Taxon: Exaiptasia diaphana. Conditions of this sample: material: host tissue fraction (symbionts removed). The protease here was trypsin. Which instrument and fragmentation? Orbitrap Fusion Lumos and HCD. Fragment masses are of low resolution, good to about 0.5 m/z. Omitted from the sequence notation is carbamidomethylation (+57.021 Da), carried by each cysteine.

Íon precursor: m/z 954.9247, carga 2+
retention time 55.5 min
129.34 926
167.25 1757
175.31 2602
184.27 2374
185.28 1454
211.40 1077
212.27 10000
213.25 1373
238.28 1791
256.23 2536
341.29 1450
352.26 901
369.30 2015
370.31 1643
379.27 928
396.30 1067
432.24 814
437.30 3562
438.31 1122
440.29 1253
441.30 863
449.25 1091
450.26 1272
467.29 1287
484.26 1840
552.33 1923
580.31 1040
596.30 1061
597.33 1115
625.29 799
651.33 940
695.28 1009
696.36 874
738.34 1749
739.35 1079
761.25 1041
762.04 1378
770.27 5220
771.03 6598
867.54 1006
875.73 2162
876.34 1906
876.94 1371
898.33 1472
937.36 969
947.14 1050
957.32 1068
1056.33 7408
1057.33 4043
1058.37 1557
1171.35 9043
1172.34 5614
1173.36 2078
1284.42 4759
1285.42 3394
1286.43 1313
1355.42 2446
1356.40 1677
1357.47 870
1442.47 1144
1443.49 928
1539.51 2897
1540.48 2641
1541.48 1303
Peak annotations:
- b3, 256.23
- b4-H2O, 352.26
- y3, 437.30
- y3 iso1, 438.31
- b5-H2O, 449.25
- b5-NH3, 450.26
- b5, 467.29
- y4, 552.33
- a7, 597.33
- b7, 625.29
- y5, 651.33
- b8 or y6, 738.34
- y14++, 770.27
- y16++, 875.73
- y7, 898.33
- b10-NH3 or y8-H2O, 937.36
- y9, 1056.33
- y9 iso1, 1057.33
- y10, 1171.35
- y10 iso1, 1172.34
- y11, 1284.42
- y11 iso1, 1285.42
- y12, 1355.42
- y12 iso1, 1356.40
- y13, 1442.47
- y13 iso1, 1443.49
- y14, 1539.51
- y14 iso1, 1540.48
Best hit: ASPNPSAIDTGCSVDFDR, confident
Calculated monoisotopic mass: 1907.8320 Da; Intensity explained: 54%; Bonds covered: 12 of 17; Protein match: Uncharacterized protein (A0A913XWB3); Protein positions: 19-36; Species: Exaiptasia diaphana; Observed mass: 1907.835 Da; Specificity: one end was not made by the enzyme; Order not fixed by the main ion series: A1-S2, T10-G11, C12-S13, F16-R18